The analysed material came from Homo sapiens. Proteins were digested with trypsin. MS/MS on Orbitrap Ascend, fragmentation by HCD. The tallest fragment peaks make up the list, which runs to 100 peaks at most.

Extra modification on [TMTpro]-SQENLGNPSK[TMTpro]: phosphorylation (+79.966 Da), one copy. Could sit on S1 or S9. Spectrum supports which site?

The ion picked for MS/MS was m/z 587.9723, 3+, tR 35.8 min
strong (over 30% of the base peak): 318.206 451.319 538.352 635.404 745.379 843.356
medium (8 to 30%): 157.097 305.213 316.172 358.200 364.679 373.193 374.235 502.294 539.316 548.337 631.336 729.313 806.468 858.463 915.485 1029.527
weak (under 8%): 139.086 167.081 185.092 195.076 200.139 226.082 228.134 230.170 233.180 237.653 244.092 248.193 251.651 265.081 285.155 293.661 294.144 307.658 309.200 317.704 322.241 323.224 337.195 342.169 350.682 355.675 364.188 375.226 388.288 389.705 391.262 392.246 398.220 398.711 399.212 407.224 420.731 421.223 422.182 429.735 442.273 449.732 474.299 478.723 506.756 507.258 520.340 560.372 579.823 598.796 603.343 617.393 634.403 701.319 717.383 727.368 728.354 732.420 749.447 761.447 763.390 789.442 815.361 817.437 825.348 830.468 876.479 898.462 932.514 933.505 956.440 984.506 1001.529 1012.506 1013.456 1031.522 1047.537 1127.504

The modification is located at S1, i.e. [TMTpro]-S[Phospho]QENLGNPSK[TMTpro]. On the basis of y3(2+) at 318.206, y2 at 538.352 and y3 at 635.404, the site that fits is S1, not S9.

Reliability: confident, 99%
Fragment annotation:
157.097  internal PS-28
167.081  internal PS-18
185.092  internal PS
200.139  internal NL-28
226.082  internal EN-18
228.134  internal NL
244.092  internal EN
285.155  internal NLG
305.213  cleaved tag
309.200  y3-18(2+)
318.206  y3(2+)
375.226  y4(2+)
451.319  y1
502.294  b2-98
520.340  y2-18
538.352  y2
617.393  y3-18
631.336  b3-98
635.404  y3
701.319  a3
729.313  b3
732.420  y4-17
745.379  b4-98
749.447  y4
789.442  y5-17
806.468  y5
815.361  a4
825.348  b4-18
843.356  b4
858.463  b5-98
915.485  b6-98
956.440  b5
1013.456  b6
1029.527  b7-98
1127.504  b7